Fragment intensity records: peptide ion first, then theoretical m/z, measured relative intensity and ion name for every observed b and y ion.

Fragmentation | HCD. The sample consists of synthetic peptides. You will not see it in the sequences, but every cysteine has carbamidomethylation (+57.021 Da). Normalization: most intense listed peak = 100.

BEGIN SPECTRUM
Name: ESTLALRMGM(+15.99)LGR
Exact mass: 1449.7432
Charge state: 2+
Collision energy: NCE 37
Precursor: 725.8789
       m/z   相対強度 [%]         帰属
    175.12      100.0         y1
    217.08       18.2         b2
    232.14       27.3         y2
    318.13       45.5         b3
    345.22       18.2         y3
    431.21       18.2         b4
    502.25       18.2         b5
    661.36       18.2      y12²⁺
    680.32       18.2         y6
    771.44       27.3         b7
END SPECTRUM

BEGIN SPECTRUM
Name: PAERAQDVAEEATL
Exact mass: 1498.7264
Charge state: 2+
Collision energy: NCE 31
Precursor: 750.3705
       m/z   相対強度 [%]         帰属
    132.10        9.0         y1
    169.10        5.0         b2
    233.15       52.0         y2
    298.14        4.0         b3
    304.19        4.0         y3
    384.69       32.0       b7²⁺
    433.23        2.0         y4
    434.22       31.0       b8²⁺
    454.24        5.0         b4
    469.74       40.0       b9²⁺
    534.26       81.0      b10²⁺
    562.27        1.0         y5
    598.78      100.0      b11²⁺
    634.30       26.0      b12²⁺
    653.34       13.0         b6
    684.82       11.0      b13²⁺
    768.36       50.0         b7
    867.43       52.0         b8
    938.47       54.0         b9
   1067.51       52.0        b10
   1196.55       42.0        b11
   1267.59       35.0        b12
   1368.64        2.0        b13
END SPECTRUM

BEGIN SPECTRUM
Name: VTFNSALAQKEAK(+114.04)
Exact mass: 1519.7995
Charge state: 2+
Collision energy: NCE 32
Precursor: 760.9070
       m/z   相対強度 [%]         帰属
    201.12       32.0         b2
    261.16       55.0         y1
    332.19       33.0         y2
    348.19        2.0         b3
    461.24       10.0         y3
    462.23        8.0         b4
    549.27        4.0         b5
    589.33       66.0         y4
    620.30        6.0         b6
    660.85        4.0      y11²⁺
    711.37        2.0      y12²⁺
    717.39       33.0         y5
    733.39        3.0         b7
    788.43      100.0         y6
    804.43        2.0         b8
    901.51       61.0         y7
    972.55       37.0         y8
   1059.58       40.0         y9
   1060.58       14.0        b10
   1173.62       27.0        y10
   1189.62       10.0        b11
   1260.66        8.0        b12
   1320.69       11.0        y11
END SPECTRUM